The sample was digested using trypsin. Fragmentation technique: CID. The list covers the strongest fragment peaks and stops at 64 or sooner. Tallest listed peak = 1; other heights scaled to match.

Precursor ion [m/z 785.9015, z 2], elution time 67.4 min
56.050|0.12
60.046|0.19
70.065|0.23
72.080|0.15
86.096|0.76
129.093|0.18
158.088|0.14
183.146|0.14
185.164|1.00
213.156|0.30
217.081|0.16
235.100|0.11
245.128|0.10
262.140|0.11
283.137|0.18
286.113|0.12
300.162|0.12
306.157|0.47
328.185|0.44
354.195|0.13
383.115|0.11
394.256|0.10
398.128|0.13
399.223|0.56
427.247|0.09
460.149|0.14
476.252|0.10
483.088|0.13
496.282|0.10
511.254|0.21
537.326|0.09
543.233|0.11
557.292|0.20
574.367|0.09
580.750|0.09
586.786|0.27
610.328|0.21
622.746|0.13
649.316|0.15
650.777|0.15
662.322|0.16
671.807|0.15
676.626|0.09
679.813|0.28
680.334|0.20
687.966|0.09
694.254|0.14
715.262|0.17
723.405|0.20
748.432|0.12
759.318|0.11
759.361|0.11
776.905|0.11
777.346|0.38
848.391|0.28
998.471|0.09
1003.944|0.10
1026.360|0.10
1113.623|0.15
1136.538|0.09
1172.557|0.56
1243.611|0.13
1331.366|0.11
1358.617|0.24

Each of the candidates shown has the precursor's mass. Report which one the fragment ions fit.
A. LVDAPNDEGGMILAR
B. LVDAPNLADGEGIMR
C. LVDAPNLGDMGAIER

Answer: B, LVDAPNLADGEGIMR. In terms of matched b and y ions, the counts are 10 for A, 15 for B and 12 for C.

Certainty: 90%
Annotated peaks:
70.065,imm(P)
72.080,imm(V)
86.096,imm(L/I)
185.164,a2
213.156,b2
245.128,IM internal
283.137,APN internal
306.157,y2
328.185,b3
399.223,b4
476.252,y4
496.282,b5
586.786,y11^2
610.328,b6
662.322,y6
679.813,y13^2
723.405,b7
776.905,precursor-H2O^2
777.346,y7
848.391,y8
1172.557,y11
1243.611,y12
1358.617,y13